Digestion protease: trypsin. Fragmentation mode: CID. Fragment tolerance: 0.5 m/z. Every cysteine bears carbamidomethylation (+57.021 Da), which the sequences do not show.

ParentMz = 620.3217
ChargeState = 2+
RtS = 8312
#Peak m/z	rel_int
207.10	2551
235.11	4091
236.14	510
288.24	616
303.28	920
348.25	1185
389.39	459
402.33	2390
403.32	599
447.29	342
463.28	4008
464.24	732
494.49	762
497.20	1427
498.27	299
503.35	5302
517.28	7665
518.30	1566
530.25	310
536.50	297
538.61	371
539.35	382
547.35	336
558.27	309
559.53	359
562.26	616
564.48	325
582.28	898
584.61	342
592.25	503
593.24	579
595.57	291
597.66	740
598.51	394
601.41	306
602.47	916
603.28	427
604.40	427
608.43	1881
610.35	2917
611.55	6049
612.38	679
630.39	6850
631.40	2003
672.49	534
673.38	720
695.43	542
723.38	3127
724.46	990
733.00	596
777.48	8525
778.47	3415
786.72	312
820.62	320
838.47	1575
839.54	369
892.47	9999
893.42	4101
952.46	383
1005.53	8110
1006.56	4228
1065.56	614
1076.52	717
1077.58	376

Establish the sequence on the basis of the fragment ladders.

For the precursor at m/z 620.3217 in charge state 2+, the neutral mass is 1238.629 Da.

Stepping through the y ions from the C-terminus, beginning from water plus a proton (19.018):
y2 288.24: +269.22 = a gap that may be L/I + R (this step gives no order)
y3 402.33: +114.09 = N
y4 517.28: +114.95 = D
y5 630.39: +113.11 = L/I
y6 777.48: +147.09 = F
y7 892.47: +114.99 = D
y8 1005.53: +113.06 = L/I
y9 1076.52: +70.99 = A
Spacing between the final y ion and MH+: 163.12 = Y

b ladder, starting at 1.007 for a proton, read from the N-terminus:
b2 235.11: +234.10 = a gap that may be A + Y, or F + S, or H + P, or M(+15.99) + S (this step gives no order)
b3 348.25: +113.14 = L/I
b4 463.28: +115.03 = D
b5 610.35: +147.07 = F
b6 723.38: +113.03 = L/I
b7 838.47: +115.09 = D
b8 952.46: +113.99 = N
b9 1065.56: +113.10 = L/I
MH+ - H2O - last b ion: 156.07 = R

It matches YALDFLDNLR, which is 1238.630 Da by calculation. The masses do not tell L from I, so that choice is not read from the ladders.

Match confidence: 99%
Marked peaks: 207.10: a2, 235.11: b2, 288.24: y2, 348.25: b3, 389.39: y6++, 402.33: y3, 403.32: y3 isotope, 463.28: b4, 464.24: b4 isotope, 503.35: y8++, 517.28: y4, 518.30: y4 isotope, 582.28: a5, 592.25: b5-H2O, 610.35: b5, 611.55: prec-H2O++, 630.39: y5, 631.40: y5 isotope, 695.43: a6, 723.38: b6, 724.46: b6 isotope, 777.48: y6, 778.47: y6 isotope, 838.47: b7, 839.54: b7 isotope, 892.47: y7, 893.42: y7 isotope, 952.46: b8, 1005.53: y8, 1006.56: y8 isotope, 1065.56: b9, 1076.52: y9, 1077.58: y9 isotope